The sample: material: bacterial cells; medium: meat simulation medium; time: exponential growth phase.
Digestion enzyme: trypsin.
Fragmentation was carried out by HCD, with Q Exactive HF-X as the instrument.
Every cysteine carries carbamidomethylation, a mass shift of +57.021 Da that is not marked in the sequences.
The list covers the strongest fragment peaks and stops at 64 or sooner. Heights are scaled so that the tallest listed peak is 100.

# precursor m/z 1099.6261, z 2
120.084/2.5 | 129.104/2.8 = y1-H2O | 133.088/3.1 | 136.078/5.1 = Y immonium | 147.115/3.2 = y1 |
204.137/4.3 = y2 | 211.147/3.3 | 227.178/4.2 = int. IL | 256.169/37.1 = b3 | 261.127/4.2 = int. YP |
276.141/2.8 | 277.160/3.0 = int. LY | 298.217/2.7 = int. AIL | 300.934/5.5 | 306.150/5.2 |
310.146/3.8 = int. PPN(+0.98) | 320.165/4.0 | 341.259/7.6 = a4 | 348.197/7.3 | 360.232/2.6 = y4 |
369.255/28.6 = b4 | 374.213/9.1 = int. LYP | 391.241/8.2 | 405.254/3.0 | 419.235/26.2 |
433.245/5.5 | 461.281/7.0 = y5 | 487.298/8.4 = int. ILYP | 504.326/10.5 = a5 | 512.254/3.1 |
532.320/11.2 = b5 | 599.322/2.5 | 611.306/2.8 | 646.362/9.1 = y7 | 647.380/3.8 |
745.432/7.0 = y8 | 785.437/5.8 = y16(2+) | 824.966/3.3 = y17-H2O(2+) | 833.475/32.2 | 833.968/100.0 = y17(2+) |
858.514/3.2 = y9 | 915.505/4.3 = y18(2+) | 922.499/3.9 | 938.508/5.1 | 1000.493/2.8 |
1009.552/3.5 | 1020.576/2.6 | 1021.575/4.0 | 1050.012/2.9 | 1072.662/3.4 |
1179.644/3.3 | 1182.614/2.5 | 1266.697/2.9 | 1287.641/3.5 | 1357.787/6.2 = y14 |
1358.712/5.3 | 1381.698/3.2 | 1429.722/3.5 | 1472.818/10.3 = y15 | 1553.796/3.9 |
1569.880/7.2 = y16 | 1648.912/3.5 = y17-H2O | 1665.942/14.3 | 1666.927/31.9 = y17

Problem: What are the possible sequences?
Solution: AAILYPPN(+0.98)GLDTLIVGQTGVGK, probability 99%

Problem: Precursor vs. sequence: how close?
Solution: +17.4 ppm, based on a calculated m/z of 1099.6070.

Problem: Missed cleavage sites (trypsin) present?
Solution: No, none.